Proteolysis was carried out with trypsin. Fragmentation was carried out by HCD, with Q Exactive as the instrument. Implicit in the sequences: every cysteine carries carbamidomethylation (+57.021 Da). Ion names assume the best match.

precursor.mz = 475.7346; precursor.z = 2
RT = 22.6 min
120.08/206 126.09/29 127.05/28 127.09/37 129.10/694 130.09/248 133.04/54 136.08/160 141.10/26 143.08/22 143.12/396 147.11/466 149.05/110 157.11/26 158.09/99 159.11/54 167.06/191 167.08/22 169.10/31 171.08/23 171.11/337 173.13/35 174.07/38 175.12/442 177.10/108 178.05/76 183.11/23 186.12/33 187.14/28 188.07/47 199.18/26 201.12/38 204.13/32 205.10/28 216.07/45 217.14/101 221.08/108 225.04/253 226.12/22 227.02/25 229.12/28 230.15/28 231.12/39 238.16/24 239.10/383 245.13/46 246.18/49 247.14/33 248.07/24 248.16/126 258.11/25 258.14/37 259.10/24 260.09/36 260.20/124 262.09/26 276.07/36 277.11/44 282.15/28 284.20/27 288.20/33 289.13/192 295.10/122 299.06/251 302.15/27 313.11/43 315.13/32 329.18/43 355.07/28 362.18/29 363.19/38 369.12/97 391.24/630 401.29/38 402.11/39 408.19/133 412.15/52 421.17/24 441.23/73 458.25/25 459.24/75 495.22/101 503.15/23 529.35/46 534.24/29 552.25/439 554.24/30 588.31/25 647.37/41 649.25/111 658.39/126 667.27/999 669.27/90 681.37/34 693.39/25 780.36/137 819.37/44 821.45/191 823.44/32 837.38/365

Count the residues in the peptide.
It has 9 residues.

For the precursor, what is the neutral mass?
That works out to 949.455 Da: (m/z − 1.00728) × 2.

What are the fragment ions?
y1-H2O (129.10), y1-NH3 (130.09), imm C(cam) (133.04), a2 (143.12), y1 (147.11), b2 (171.11), y2-H2O (230.15), y2 (248.16), internal N(deam)GS (260.09), b3 (284.20), y3 (408.19), y4 (495.22), y5-H2O (534.24), y5 (552.25), y6 (667.27), y7 (780.36), y8-H2O (819.37), y8 (837.38)

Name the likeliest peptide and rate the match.
LGLN(deam)GSCTK
Probability correct: 99%

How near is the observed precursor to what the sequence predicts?
Using the theoretical m/z of 475.7342, one obtains an error of +0.8 ppm.